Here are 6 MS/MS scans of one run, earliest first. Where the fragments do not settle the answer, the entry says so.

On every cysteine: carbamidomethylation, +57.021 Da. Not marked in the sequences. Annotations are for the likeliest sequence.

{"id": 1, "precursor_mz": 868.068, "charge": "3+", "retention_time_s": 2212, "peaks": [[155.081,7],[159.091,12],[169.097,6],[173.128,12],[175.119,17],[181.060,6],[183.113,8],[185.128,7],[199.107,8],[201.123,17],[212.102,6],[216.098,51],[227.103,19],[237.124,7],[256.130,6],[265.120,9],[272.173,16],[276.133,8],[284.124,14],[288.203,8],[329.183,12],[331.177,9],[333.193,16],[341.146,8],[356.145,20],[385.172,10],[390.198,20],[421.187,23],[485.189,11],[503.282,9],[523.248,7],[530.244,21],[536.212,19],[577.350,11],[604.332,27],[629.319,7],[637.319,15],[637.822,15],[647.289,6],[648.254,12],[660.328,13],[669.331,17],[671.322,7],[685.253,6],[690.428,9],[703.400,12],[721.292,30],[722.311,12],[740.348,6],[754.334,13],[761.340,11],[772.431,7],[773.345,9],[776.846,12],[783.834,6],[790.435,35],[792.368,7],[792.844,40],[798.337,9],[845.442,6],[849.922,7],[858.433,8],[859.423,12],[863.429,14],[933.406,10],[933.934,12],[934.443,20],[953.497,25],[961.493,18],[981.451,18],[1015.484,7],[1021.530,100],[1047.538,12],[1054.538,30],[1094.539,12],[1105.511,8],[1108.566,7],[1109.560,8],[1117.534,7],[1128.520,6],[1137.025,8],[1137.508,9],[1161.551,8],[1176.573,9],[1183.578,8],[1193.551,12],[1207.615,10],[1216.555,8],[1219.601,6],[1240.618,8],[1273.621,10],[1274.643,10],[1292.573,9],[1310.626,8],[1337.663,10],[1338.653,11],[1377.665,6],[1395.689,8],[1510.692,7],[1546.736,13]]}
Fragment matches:
- 390.198: y3+ +NEK
- 503.282: y4+ +L
- 604.332: y5+ +T
- 703.400: y6+ +V
- 790.435: y7+ +S
- 953.497: y8+ +Y
- 1054.538: y9+ +T
- 1183.578: y10+ +E
- 1240.618: y11+ +G
- 1337.663: y12+ +P
- 669.331: y12++
- 201.123: b2+ +IS
- 772.431: y7-H2O+
- 660.328: y12-H2O++
- 1377.665: y13-NH3+
- 183.113: b2-H2O+
- 798.337: b7-H2O+
- 173.128: a2+
- 212.102: int. GPG
- 284.124: int. PGE
- 329.183: int. TLN
- 341.146: int. GPGE
- 356.145: int. PEE
- 385.172: int. PGET
- 485.189: int. PEEE
- 648.254: int. PEEEY
- 761.340: int. PEEEYL
Proposed peptides: {"ISMPEEEYLN(deam)GPGETYSVTLNEK at M+1": "probable"}
Calculated mass: 2600.1840 Da
Matched intensity: 29%
Bonds covered: 11 of 22

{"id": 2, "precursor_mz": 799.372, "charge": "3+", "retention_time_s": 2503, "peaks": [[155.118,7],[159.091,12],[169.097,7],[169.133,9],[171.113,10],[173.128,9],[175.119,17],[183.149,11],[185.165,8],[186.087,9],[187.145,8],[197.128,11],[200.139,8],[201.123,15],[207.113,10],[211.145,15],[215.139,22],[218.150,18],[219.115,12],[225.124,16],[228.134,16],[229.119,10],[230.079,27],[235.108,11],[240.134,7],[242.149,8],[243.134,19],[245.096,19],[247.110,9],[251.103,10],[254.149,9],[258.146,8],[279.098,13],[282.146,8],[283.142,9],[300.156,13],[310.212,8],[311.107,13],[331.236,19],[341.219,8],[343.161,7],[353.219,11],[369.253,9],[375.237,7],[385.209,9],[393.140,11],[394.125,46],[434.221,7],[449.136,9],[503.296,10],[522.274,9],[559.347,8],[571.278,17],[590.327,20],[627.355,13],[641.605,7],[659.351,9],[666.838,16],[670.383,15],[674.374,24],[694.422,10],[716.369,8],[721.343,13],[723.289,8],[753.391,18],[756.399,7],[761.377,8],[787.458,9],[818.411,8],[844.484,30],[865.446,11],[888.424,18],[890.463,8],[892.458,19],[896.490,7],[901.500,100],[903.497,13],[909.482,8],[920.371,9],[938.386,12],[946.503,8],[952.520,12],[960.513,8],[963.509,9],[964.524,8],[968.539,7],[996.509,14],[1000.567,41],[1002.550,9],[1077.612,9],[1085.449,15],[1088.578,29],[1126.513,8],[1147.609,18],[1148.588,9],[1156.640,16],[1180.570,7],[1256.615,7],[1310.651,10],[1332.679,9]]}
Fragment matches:
- 218.150: y2+ +AK
- 331.236: y3+ +I
- 559.347: y5+ +EV
- 674.374: y6+ +D
- 787.458: y7+ +I
- 844.484: y8+ +G
- 901.500: y9+ +G
- 1000.567: y10+ +V
- 1147.609: y11+ +M(ox)
- 1310.651: y12+ +Y
- 279.098: b2+ +YD
- 394.125: b3+ +D
- 723.289: b6+ +LSE
- 938.386: b8+ +QS
- 1085.449: b9+ +F
- 200.139: y2-H2O+
- 201.123: y2-NH3+
- 920.371: b8-H2O+
- 251.103: a2+
- 228.134: int. GGI
- 343.161: int. GGID
Proposed peptides: {"YDDLSEQSFYM(ox)VGGIDEVIAK at M+1": "confident"}
Calculated mass: 2394.0937 Da
Matched intensity: 33%
Bonds covered: 14 of 20

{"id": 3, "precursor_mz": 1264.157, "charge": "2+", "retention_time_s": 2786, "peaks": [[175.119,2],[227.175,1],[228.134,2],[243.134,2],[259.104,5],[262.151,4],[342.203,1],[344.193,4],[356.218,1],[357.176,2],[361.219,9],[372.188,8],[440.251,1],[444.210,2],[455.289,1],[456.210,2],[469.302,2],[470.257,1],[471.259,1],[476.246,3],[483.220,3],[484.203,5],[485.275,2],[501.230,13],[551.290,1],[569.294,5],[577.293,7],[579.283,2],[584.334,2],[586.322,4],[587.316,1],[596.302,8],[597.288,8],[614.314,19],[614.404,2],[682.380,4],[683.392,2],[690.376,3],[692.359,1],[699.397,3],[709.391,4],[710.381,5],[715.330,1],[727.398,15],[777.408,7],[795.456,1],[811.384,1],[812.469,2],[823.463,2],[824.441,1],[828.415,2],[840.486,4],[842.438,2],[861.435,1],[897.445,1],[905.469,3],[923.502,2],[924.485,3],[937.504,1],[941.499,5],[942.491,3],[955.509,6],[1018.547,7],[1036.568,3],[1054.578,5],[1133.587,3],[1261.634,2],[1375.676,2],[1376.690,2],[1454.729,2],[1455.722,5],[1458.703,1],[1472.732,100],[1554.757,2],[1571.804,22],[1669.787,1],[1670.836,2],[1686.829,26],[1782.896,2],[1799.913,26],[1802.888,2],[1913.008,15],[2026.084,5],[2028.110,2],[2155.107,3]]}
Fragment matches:
- 175.119: y1+ +R
- 262.151: y2+ +S
- 259.104: b3+ +GSN
- 372.188: b4+ +I
- 501.230: b5+ +E
- 614.314: b6+ +I
- 727.398: b7+ +I
- 840.486: b8+ +L
- 955.509: b9+ +D
- 1054.578: b10+ +V
- 483.220: b5-H2O+
- 484.203: b5-NH3+
- 596.302: b6-H2O+
- 597.288: b6-NH3+
- 709.391: b7-H2O+
- 823.463: b8-NH3+
- 937.504: b9-H2O+
- 1036.568: b10-H2O+
- 344.193: a4+
- 586.322: a6+
- 342.203: int. ILD
- 356.218: int. IEI
- 357.176: int. NIE
- 444.210: int. SNIE
- 455.289: int. IILD
- 469.302: int. IEII
- 470.257: int. NIEI
Proposed peptides: {"GSNIEIILDVPNQDLESLTDPSR at M+2": "likely", "GSNIEIILDVPN(deam)QDLESLTDPSR at M+1": "unlikely"}
Either deamidation, or the instrument picked a heavier isotope.

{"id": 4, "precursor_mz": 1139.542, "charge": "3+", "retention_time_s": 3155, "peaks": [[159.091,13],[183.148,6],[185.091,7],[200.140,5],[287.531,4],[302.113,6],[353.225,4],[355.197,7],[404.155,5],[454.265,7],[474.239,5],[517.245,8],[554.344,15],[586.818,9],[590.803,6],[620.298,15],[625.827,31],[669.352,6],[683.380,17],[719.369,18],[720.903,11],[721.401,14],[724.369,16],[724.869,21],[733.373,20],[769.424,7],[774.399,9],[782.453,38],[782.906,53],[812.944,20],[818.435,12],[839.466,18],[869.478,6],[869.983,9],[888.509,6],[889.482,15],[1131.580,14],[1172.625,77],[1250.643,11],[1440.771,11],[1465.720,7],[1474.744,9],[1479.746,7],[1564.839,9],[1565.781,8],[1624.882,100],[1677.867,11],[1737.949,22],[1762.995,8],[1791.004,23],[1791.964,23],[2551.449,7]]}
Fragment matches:
- 620.298: y7+
- 719.369: y8+ +V
- 818.435: y9+ +V
- 889.482: y10+ +A
- 1172.625: y13+ +PSV
- 586.818: y13++
- 404.155: b4+
- 517.245: b5+ +L
- 355.197: int. PSVA
- 454.265: int. PSVAV
- 159.091: immonium W
Proposed peptides: {"ACTALGDYGGGDNAFSSLWDALPSVAVVGGQSSGK at M+2": "possible"}

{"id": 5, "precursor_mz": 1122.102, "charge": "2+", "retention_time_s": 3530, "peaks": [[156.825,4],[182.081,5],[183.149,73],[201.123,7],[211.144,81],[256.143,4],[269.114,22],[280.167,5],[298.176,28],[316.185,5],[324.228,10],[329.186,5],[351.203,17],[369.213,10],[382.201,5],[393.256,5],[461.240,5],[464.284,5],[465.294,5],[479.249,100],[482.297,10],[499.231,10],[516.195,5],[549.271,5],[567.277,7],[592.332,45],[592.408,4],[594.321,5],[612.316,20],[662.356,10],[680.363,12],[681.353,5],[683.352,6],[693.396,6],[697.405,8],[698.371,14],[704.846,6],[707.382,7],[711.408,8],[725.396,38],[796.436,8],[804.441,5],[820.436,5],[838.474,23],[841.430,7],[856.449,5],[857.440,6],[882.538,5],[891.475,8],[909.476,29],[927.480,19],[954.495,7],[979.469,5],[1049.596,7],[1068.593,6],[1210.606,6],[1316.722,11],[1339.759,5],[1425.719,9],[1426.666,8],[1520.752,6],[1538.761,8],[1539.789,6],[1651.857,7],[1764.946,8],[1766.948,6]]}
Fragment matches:
- 182.081: y1+ +Y
- 269.114: y2+ +S
- 382.201: y3+ +I
- 479.249: y4+ +P
- 592.332: y5+ +L
- 1316.722: y12+
- 698.371: b7+
- 856.449: b9+ +SA
- 927.480: b10+ +A
- 1210.606: b12+ +PW
- 1425.719: b15+ +GSA
- 1538.761: b16+ +L
- 1651.857: b17+ +I
- 1764.946: b18+ +L
- 461.240: y4-H2O+
- 567.277: b6-H2O+
- 680.363: b7-H2O+
- 909.476: b10-H2O+
- 1520.752: b16-H2O+
- 280.167: int. PIS-H2O
- 298.176: int. PIS
- 324.228: int. ILP
- 369.213: int. PLGT
- 482.297: int. PLGTI
- 499.231: int. PWGSA
- 612.316: int. PWGSAL
Proposed peptides: {"SEPLGTISAAPWGSALILPISY": "confident"}
Calculated mass: 2242.1885 Da
Matched intensity: 49%
Bonds covered: 11 of 21

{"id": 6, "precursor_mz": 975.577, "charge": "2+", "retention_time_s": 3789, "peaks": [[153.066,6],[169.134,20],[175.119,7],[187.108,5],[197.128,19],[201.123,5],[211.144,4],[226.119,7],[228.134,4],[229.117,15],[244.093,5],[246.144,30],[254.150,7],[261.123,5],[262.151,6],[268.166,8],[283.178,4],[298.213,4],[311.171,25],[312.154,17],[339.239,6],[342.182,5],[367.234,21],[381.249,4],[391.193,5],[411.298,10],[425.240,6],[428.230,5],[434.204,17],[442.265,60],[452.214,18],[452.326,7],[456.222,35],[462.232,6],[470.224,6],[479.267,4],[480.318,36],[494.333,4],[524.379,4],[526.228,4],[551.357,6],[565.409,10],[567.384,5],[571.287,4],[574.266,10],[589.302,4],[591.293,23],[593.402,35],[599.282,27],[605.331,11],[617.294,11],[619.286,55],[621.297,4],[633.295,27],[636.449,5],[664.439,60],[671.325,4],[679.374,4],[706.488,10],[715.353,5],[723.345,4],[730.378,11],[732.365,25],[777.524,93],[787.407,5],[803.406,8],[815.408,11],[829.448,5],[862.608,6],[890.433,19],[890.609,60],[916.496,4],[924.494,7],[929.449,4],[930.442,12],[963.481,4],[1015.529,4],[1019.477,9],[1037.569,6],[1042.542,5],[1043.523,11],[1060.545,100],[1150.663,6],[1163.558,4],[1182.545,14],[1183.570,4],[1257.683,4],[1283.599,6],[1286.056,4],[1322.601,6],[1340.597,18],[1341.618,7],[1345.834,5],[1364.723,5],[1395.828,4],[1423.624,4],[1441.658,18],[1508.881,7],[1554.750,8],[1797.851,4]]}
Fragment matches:
- 246.144: y2+ +NL
- 442.265: y4+ +PV
- 605.331: y5+ +Y
- 1060.545: y9+
- 211.144: b2+ +IP
- 381.249: b4+ +LG
- 480.318: b5+ +V
- 593.402: b6+ +I
- 706.488: b7+ +L
- 777.524: b8+ +A
- 890.609: b9+ +I
- 1345.834: b13+
- 1508.881: b14+ +Y
- 228.134: y2-H2O+
- 229.117: y2-NH3+
- 425.240: y4-NH3+
- 1043.523: y9-NH3+
- 452.326: a5+
- 565.409: a6+
- 862.608: a9+
- 268.166: int. PLG
- 298.213: int. ILA
- 311.171: int. PVN
- 342.182: int. PPF
- 367.234: int. PLGV
- 411.298: int. ILAI
- 456.222: int. PPFN
- 619.286: int. PPFNY
Proposed peptides: {"IPLGVILAIPPFNYPVNL": "confident"}
Calculated mass: 1949.1390 Da
Matched intensity: 51%
Bonds covered: 10 of 17

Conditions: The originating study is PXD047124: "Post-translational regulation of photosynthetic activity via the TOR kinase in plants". In terms of species, the sample is from Nicotiana benthamiana. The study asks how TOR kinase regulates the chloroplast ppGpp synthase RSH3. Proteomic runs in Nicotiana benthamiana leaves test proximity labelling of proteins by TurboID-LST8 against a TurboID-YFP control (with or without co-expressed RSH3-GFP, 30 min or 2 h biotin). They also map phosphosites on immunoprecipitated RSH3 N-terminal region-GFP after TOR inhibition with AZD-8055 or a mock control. Recorded for this sample: material: leaf; treatment: biotin labelling; time: 2 h; extract: streptavidin enrichment of biotinylated proteins. Protease used: trypsin. Mass spectrometer: Q Exactive. Fragmentation method: HCD.